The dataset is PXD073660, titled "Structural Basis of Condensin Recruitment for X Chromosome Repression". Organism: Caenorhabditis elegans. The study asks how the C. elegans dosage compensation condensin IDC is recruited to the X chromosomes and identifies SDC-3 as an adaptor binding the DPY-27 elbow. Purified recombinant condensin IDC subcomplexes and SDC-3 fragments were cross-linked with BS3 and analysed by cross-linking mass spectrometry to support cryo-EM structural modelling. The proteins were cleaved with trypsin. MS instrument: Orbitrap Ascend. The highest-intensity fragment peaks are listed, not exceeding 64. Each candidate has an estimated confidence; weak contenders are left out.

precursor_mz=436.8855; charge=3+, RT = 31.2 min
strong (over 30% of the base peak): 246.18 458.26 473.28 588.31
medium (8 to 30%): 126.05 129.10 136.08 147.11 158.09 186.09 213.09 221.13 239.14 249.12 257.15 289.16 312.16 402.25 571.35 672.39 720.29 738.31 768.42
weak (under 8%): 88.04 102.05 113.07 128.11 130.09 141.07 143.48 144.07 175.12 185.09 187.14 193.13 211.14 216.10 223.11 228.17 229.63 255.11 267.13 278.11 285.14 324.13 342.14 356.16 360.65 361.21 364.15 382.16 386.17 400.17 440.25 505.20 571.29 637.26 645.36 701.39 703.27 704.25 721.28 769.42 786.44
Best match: NASSYNTLPDVK 99%
Calculated mass: 1307.6357 Da
Error: -0.8 ppm
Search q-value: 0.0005
Precursor neutral mass: 1307.635 Da
Order not fixed by the main ion series: N1-A2, S3-Y5
Labelled peaks:
- 458.26: y4
- 246.18: y2
- 213.09: internal PD
- 158.09: a2
- 136.08: Y immonium
- 186.09: b2
- 147.11: y1
- 129.10: y1-18
- 312.16: internal PDV
- 571.35: y5
- 672.39: y6
- 768.42: y7-18
- 720.29: b7-18
- 738.31: b7
- 229.63: y4(2+)
- 361.21: y3
- 342.14: b4-18
- 721.28: b7-17
- 130.09: y1-17
- 505.20: b5-18
- 228.17: y2-18
- 637.26: b6
- 216.10: internal NT
- 440.25: y4-18
- 786.44: y7
- 255.11: b3-18
- 278.11: internal YN
- 211.14: internal LP
- 88.04: D immonium
- 185.09: internal PD-28